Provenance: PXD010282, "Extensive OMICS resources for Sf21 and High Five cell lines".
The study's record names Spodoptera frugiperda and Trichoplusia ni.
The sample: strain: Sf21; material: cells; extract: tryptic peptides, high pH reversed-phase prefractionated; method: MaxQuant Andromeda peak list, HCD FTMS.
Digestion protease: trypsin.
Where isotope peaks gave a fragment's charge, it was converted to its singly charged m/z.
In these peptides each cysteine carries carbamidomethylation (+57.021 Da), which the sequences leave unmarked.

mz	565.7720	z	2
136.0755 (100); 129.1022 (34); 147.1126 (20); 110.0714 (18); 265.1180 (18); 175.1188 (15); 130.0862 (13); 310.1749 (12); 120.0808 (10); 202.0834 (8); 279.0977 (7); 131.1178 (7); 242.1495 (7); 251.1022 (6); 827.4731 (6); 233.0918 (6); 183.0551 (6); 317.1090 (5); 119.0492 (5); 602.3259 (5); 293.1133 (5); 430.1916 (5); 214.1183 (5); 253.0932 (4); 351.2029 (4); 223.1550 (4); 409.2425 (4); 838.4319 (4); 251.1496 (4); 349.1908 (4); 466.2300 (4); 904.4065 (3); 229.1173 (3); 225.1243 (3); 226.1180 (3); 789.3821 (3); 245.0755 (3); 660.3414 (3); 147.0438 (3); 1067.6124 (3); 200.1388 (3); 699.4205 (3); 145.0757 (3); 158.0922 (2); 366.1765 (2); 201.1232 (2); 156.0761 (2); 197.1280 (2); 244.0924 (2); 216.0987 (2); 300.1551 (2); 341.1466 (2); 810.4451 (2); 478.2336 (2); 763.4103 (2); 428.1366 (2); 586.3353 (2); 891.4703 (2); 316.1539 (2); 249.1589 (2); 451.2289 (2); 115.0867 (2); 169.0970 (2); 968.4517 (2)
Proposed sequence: YENSDLVYK (confidence 95%)
Modifications: none; Calculated monoisotopic mass: 1129.5292 Da; Error: +0.3 ppm; Share of listed intensity explained: 55%; Bond coverage: 4 of 8; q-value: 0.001; Order taken from the database: Y1-E2, N3-L6
Fragment annotation:
136.0755,Imm-Y
129.1022,y1-H2O
147.1126,y1
265.1180,a2
130.0862,y1-NH3
310.1749,y2
202.0834,internal-NS
317.1090,internal-NSD
293.1133,b2
430.1916,internal-NSDL
409.2425,y3
838.4319,y7
229.1173,internal-DL
201.1232,internal-DL-CO
244.0924,internal-EN
216.0987,internal-EN-CO